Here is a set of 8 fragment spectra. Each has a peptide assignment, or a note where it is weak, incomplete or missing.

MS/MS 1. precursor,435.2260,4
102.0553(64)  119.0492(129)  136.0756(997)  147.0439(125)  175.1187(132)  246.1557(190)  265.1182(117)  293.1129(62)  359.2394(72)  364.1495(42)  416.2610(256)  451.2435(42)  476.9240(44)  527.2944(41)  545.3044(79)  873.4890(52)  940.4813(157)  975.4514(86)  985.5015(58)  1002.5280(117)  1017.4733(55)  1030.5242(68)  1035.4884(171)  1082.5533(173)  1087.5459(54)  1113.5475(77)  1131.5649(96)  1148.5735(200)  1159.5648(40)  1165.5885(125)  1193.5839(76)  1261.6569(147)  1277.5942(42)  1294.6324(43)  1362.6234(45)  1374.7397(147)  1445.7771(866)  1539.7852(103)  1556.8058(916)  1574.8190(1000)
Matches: no peptide assigned
Observed mass: 1736.875 Da

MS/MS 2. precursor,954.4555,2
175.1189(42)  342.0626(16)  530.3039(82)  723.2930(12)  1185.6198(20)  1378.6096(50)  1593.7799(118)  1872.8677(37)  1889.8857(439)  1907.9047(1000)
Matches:
* QADSVAELGEQIDNLQR, carrying a sodium ion in place of a proton (+21.982 Da) at an undetermined site (40%)
Observed mass: 1906.896 Da
Peak assignments: y1 175.12 | y4 530.30 | y10 1185.62 | y14 1593.78 | b7 723.29 | b13 1378.61 | prec 1907.90

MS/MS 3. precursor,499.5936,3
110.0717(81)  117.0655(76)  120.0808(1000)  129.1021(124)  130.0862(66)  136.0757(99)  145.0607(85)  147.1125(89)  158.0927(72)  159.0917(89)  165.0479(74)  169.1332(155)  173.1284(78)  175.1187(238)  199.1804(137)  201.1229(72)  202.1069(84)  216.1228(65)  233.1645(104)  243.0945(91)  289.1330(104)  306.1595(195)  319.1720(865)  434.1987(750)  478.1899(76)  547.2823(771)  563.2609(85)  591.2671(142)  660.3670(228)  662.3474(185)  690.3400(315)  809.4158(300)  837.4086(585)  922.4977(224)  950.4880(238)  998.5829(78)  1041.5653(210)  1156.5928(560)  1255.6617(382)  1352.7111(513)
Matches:
* SGPVDLVFIIDGSR + a sodium ion in place of a proton (+21.982 Da) (site open) (90%)
Source protein: Matrilin-4 isoform X1 (matn4, A0AC58JRA4) | Observed mass: 1495.759 Da
Peak assignments: y1 175.12 | y3 319.17 | y4 434.20 | y5 547.28 | y6 660.37 | y10 1156.59 | y11 1255.66 | y12 1352.71 | b2 145.06 | b5 478.19 | b7 690.34 | b8 837.41 | b9 950.49 | y1-NH3 158.09 | a2 117.07 | a7 662.35 | a8 809.42 | a9 922.50 | immonium F 120.08

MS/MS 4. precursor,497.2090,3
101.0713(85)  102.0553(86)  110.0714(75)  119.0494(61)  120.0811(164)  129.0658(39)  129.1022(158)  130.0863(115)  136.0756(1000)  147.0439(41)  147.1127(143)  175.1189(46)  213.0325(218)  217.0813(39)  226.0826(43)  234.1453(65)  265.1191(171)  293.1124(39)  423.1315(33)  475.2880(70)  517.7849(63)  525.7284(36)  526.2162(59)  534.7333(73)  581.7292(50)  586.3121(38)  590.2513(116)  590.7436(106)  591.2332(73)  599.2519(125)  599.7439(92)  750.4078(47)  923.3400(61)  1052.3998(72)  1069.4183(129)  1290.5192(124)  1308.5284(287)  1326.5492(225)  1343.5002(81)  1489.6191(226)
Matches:
* YEEGQAELEGAQK with a calcium ion in place of two protons (+37.947 Da); the site is not settled (40%)
Observed mass: 1488.605 Da
Peak assignments: y1 147.11 | y10²⁺ 534.73 | y11²⁺ 599.25 | y12 1326.55 | b2 293.11 | b12 1343.50 | y1-H2O 129.10 | y1-NH3 130.09 | y10-H2O²⁺ 525.73 | y10-NH3²⁺ 526.22 | y11-H2O²⁺ 590.25 | y11-NH3²⁺ 590.74 | y12-H2O 1308.53 | a2 265.12 | int. GA 129.07 | immonium Q 101.07 | immonium E 102.06 | immonium Y 136.08

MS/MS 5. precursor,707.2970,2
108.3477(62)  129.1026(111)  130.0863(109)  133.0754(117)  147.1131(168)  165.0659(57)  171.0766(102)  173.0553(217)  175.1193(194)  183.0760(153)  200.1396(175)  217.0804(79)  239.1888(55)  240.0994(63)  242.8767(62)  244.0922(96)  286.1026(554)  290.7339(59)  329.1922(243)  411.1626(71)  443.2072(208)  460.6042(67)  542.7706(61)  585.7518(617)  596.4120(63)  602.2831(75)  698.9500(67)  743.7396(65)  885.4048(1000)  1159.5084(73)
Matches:
* DGAP(+15.99)GDPGESGEPGR (40%)
Observed mass: 1412.579 Da
Peak assignments: y1 175.12 | y3 329.19 | y6 602.28 | y9 885.40 | y9²⁺ 443.21 | y12²⁺ 585.75 | b2 173.06 | b3 244.09 | int. P(+15.99)G 171.08 | int. ES 217.08 | int. P(+15.99)GD 286.10

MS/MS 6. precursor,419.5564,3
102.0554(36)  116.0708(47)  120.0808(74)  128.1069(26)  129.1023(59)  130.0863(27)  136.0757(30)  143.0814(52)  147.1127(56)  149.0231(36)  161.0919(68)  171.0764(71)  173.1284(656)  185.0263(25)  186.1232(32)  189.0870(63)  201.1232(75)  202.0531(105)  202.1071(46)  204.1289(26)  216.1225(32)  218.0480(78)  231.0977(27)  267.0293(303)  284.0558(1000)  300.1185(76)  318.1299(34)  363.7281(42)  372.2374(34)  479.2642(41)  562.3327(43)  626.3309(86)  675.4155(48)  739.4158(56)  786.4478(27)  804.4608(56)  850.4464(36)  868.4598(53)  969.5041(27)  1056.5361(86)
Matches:
* SLSTEIFK(+57.02)M(+15.99)K (35%)
* SLSTELFK(+57.02)M(+15.99)K (35%)
Observed mass: 1255.647 Da
Peak assignments for the first candidate: y1 147.11 | y3 479.26 | y4 626.33 | y5 739.42 | y6 868.46 | y7 969.50 | y8 1056.54 | b2 201.12 | y1-H2O 129.10 | y1-NH3 130.09 | y4-CH4SO 562.33 | y5-CH4SO 675.42 | y6-CH4SO 804.46 | y6-H2O 850.45 | a2 173.13 | int. STE-H2O 300.12 | int. STE 318.13 | immonium E 102.06 | immonium F 120.08

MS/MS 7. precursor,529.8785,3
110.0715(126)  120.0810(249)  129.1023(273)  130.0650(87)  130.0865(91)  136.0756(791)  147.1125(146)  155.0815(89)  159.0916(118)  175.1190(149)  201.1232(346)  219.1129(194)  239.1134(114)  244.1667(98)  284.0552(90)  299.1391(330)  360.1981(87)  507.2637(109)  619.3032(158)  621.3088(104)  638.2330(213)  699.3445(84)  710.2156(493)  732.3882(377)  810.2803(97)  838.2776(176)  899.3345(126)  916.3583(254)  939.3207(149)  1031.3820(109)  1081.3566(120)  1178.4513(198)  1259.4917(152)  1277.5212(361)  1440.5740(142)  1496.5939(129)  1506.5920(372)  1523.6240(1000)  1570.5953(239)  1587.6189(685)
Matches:
* M(+15.99)YVFDQENFQGR and a calcium ion in place of two protons (+37.947 Da), position not fixed by the fragments (90%)
Observed mass: 1586.614 Da
Peak assignments: y1 175.12 | y3 360.20 | y4 507.26 | y5 621.31 | y8 1031.38 | y9 1178.45 | y10 1277.52 | y11 1440.57 | b5 710.22 | b6 838.28 | b8 1081.36 | a6 810.28 | prec 1587.62 | immonium F 120.08 | immonium Y 136.08

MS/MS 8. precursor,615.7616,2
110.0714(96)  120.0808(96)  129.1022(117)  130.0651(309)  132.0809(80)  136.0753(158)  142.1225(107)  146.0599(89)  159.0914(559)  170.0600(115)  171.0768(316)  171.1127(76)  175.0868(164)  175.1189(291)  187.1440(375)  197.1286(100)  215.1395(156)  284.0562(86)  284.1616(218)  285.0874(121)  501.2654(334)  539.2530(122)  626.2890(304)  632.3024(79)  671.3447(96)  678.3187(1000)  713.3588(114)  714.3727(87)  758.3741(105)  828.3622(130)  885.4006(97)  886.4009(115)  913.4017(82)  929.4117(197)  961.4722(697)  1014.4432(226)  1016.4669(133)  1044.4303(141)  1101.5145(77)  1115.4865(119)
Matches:
* WDTW(+15.99)SNSYR (75%)
Observed mass: 1229.509 Da
Peak assignments: y1 175.12 | y4 539.25 | y5 626.29 | y6 828.36 | y7 929.41 | y8 1044.43 | immonium Y 136.08 | immonium W 159.09

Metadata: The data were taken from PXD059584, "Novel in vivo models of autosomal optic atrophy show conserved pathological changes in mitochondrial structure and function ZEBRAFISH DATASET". Sample: Danio rerio. Protease used: trypsin. Instrument = Q Exactive. The software merged each recognised isotope cluster into one peak at charge 1.